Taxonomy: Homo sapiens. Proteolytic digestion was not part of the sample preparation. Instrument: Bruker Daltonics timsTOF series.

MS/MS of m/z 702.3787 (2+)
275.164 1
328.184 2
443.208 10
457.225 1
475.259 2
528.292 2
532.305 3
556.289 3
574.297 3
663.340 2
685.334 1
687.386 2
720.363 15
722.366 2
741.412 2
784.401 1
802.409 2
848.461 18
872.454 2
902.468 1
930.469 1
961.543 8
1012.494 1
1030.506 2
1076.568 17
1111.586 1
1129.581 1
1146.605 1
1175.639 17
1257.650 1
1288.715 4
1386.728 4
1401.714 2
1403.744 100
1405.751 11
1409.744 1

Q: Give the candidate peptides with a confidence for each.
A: DIVDIKGMGTVQK
Certainty: very strong

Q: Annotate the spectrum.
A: y2 = 275.16, b3 = 328.18, b4 = 443.21, a5 = 528.29, y5 = 532.31, b5 = 556.29, y6 = 663.34, y7 = 720.36, b7 = 741.41, y8 = 848.46, b8 = 872.45, y9 = 961.54, b10-18 = 1012.49, b10 = 1030.51, y10 = 1076.57, b11-18 = 1111.59, b11 = 1129.58, y11 = 1175.64, b12 = 1257.65, y12 = 1288.72, p = 1403.74

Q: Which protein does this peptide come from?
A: Large ribosomal subunit protein eL21 (RPL21, P46778), residues 38 to 50.

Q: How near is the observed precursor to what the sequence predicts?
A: The m/z should be 702.3818 in theory, so the error is -4.4 ppm.